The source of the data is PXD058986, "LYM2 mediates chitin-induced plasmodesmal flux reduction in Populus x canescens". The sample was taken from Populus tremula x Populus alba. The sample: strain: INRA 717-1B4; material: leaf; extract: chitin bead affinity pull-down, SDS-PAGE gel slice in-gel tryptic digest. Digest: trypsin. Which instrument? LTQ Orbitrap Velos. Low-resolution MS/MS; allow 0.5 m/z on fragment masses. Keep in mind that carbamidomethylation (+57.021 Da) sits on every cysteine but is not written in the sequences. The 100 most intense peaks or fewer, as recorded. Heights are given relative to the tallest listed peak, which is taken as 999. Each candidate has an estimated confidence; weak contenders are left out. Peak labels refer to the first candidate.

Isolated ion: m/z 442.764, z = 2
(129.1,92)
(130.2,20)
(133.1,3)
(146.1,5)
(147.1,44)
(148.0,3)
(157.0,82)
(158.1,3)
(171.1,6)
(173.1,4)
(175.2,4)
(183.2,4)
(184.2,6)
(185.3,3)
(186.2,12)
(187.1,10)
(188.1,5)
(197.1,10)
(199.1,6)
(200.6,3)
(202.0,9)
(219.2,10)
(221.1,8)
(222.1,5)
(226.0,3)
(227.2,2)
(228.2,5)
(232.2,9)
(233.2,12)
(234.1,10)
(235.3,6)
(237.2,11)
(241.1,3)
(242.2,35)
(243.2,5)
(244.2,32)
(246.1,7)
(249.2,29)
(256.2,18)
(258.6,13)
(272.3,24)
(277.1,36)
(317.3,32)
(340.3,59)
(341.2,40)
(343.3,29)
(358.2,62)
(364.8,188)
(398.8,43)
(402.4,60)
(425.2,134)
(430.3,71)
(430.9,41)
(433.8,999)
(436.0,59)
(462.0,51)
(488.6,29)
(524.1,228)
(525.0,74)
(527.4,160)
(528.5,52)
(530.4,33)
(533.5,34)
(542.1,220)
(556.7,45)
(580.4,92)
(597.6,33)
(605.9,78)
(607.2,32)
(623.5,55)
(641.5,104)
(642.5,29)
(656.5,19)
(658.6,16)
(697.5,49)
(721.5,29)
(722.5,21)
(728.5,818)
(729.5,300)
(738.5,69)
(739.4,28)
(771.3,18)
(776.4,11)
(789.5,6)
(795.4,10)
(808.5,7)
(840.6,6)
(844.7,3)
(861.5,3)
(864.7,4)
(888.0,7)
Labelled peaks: 147.1 y1 +K, 317.3 y3 +GI, 430.3 y4 +L, 527.4 y5 +P, 641.5 y6 +N, 728.5 y7 +S, 364.8 y7++, 157.0 b2 +GV, 244.2 b3 +S, 358.2 b4 +N, 738.5 b8, 242.2 y2-H2O, 623.5 y6-H2O, 340.3 b4-H2O, 129.1 a2 or y1-H2O, 433.8 precursor-H2O++, 528.5 y5 13C, 642.5 y6 13C, 729.5 y7 13C, 739.4 b8 13C
Interpretation: GVSNPLGIK, near certain, 99%
Modified residues: none
Elemental formula: C39H69N11O12
Share of listed intensity explained: 64%
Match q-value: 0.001
Stretches of unproven order: G1-V2, G7-I8